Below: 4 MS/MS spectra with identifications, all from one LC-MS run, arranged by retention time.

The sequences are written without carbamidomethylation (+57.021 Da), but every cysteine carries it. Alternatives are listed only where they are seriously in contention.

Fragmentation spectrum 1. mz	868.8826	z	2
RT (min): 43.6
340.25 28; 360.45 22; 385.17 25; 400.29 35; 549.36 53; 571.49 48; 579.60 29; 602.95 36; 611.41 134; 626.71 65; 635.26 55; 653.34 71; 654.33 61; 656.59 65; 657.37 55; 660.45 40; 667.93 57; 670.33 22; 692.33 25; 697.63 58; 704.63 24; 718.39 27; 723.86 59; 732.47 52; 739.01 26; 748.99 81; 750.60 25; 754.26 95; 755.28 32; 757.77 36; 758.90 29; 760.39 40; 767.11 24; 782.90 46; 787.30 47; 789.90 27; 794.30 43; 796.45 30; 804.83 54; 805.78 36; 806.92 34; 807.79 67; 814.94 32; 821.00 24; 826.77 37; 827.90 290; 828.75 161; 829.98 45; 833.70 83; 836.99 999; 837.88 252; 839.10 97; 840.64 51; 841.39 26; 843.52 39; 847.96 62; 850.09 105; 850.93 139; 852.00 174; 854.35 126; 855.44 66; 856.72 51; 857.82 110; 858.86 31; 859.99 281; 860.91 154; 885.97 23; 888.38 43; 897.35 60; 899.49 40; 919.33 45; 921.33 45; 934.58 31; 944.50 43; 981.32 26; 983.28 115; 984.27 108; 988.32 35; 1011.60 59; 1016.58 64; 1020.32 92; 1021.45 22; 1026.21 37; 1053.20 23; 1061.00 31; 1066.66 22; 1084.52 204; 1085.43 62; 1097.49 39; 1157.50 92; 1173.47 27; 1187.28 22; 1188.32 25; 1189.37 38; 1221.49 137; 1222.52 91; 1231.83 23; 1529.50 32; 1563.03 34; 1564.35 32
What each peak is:
549.36 y5+
983.28 y9+
1084.52 y10+ +T
1221.49 y11+ +H
611.41 y11++
653.34 b6+
754.26 b7+ +T
988.32 b9+ +SM[+15.9949]
1188.32 b11+ +EA
385.17 b4-H2O+
635.26 b6-H2O+
859.99 precursor-H2O++
755.28 b7+ isotope
1085.43 y10+ isotope
1222.52 y11+ isotope
Best match: TGDEIHTSM[+15.9949]EAGAM[+15.9949]VR
Est. probability: 99%
Could also be: none close

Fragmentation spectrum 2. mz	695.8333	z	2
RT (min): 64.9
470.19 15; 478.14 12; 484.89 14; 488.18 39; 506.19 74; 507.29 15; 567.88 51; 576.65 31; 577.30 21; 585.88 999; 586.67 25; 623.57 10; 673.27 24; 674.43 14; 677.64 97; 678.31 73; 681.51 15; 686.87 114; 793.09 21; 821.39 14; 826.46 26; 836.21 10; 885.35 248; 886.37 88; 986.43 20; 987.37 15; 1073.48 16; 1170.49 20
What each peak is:
673.27 y6+
885.35 y8+ +PD
585.88 y11++ +PST
506.19 b5+
576.65 y11-H2O++
488.18 b5-H2O+
686.87 precursor-H2O++
507.29 b5+ isotope
886.37 y8+ isotope
Best match: GYPSTPDAANIER
Est. probability: 90%
Could also be: none close

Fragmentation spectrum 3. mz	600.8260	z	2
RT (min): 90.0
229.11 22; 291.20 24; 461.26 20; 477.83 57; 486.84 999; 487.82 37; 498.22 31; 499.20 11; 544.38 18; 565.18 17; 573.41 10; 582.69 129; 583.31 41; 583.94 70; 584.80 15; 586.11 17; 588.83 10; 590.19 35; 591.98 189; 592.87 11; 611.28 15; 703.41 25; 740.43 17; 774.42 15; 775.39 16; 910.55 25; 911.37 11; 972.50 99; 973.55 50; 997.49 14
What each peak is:
291.20 y3+ +SGK
461.26 y5+ +GL
590.19 y6+ +E
703.41 y7+ +L
972.50 y10+ +PTA
486.84 y10++
229.11 b2+ +LD
498.22 b5+ +PTA
611.28 b6+ +L
910.55 b9+ +EGL
997.49 b10+ +S
477.83 y10-H2O++
583.31 a6+
591.98 precursor-H2O++
499.20 b5+ isotope
911.37 b9+ isotope
973.55 y10+ isotope
Best match: LDPTALEGLSGK
Est. probability: 99%
Could also be: none close

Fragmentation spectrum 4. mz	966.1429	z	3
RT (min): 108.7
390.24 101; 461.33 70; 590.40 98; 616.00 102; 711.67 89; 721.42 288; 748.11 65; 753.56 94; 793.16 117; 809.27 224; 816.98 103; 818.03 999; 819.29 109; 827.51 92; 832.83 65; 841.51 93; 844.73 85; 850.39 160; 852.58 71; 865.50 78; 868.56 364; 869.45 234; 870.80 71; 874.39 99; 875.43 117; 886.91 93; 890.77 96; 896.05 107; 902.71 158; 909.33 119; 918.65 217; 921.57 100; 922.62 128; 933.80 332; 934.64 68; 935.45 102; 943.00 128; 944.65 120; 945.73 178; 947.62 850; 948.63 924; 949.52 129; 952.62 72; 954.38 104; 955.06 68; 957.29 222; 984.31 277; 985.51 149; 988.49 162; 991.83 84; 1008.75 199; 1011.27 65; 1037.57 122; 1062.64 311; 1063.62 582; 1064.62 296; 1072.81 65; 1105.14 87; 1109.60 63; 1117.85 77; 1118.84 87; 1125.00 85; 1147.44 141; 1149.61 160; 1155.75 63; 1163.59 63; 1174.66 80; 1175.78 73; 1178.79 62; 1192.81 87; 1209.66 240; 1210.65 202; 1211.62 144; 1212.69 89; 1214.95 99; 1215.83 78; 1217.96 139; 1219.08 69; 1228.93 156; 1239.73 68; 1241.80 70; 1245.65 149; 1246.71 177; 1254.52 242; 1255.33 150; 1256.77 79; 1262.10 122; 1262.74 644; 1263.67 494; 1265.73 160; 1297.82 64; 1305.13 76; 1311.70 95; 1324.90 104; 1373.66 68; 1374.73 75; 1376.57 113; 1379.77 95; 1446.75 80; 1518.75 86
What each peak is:
390.24 y4+
461.33 y5+ +A
922.62 y8+ +QFW
1037.57 y9+ +D
1209.66 y11+ +TA
1379.77 y13+ +GI
818.03 y16++ +PGT
874.39 y17++ +I
721.42 b6+
1149.61 b10+
1262.74 b11+ +I
844.73 b16++
1254.52 b23++
865.50 y17-H2O++
921.57 b18-H2O++ or a8+
1210.65 y11+ isotope
1263.67 b11+ isotope
Best match: VLFDFVNNEAIPGTGITADQFWAGADK
Est. probability: 90%
Could also be: none close

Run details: The protease used was trypsin. Tandem mass spectra were obtained on LTQ Orbitrap Velos by means of CID fragmentation. Fragment m/z values are accurate only to about 0.5.